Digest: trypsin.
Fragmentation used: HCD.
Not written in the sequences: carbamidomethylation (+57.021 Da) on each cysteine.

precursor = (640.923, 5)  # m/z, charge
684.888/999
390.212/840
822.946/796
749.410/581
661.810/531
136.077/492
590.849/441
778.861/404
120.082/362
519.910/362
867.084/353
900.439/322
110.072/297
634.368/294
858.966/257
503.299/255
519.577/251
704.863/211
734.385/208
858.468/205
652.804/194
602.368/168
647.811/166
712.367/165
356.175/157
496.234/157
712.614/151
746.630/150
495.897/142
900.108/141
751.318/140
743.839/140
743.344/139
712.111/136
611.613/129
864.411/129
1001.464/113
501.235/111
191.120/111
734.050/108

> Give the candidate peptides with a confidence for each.
AFHHEEIHPSHYAFETSPRPIDVLGGTR [very strong]

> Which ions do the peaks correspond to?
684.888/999 y13(2+)
390.212/840 y4
822.946/796 y15(2+)
749.410/581 y14(2+)
661.810/531 b11(2+)
136.077/492 imm Y
590.849/441 y11(2+)
778.861/404 b13(2+)
120.082/362 imm F
519.910/362 b13(3+)+i
867.084/353 b22(3+)
900.439/322 b23(3+)+i
110.072/297 imm H
634.368/294 y12(2+)
858.966/257 y16(2+)+i
503.299/255 y5
519.577/251 b13(3+)
704.863/211 ?
734.385/208 y20(3+)+i
858.468/205 y16(2+)
652.804/194 b11-18(2+)
602.368/168 y6
647.811/166 ?
712.367/165 ?
356.175/157 b3
496.234/157 b12(3+)+i
712.614/151 ?
746.630/150 ?
495.897/142 b12(3+)
900.108/141 b23(3+)
751.318/140 b6
743.839/140 b12(2+)+i
743.344/139 b12(2+)
712.111/136 ?
611.613/129 b15(3+)
864.411/129 b7
1001.464/113 b8
501.235/111 b8(2+)
191.120/111 a2
734.050/108 y20(3+)

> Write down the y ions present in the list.
y4, y5, y6, y11, y12, y13, y14, y15, y16 and y20.

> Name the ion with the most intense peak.
m/z 684.888 is y13(2+): the last 13 residues (TSPRPIDVLGGTR), charge 2+.

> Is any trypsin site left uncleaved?
No missed cleavages.